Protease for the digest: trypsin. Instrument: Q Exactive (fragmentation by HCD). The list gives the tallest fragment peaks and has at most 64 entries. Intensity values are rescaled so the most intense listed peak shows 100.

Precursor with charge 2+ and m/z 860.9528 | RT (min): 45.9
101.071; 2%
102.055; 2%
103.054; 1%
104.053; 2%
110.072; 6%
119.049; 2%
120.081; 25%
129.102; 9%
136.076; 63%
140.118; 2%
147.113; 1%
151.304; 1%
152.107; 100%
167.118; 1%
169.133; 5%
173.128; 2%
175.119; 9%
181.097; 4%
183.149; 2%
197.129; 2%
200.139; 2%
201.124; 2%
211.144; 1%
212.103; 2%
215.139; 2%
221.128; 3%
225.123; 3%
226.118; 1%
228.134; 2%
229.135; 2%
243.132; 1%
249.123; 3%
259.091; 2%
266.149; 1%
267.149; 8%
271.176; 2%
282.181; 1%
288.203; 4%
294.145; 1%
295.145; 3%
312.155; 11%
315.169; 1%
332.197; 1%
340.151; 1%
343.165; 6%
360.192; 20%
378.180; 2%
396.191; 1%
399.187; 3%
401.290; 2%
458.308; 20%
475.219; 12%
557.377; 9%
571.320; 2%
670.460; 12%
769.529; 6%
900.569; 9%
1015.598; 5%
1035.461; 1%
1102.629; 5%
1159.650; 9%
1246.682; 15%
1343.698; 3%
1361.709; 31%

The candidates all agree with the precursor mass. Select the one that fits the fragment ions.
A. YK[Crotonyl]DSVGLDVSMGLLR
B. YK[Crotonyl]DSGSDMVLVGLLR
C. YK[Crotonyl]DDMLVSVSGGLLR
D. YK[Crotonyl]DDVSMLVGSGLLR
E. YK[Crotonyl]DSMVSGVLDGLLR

Answer: B, YK[Crotonyl]DSGSDMVLVGLLR. Series b and y, matched ions: 9 for A, 15 for B, 8 for C, 8 for D and 10 for E.

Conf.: confident
Fragment ions:
104.053	immonium M
136.076	immonium Y
175.119	y1
271.176	y2-NH3
288.203	y2
312.155	int K[Crotonyl]D
332.197	a2
343.165	b2-NH3
360.192	b2
399.187	int K[Crotonyl]DS
401.290	y3
458.308	y4
475.219	b3
557.377	y5
571.320	y11-H2O²⁺
670.460	y6
769.529	y7
900.569	y8
1015.598	y9
1102.629	y10
1159.650	y11
1246.682	y12
1343.698	y13-H2O
1361.709	y13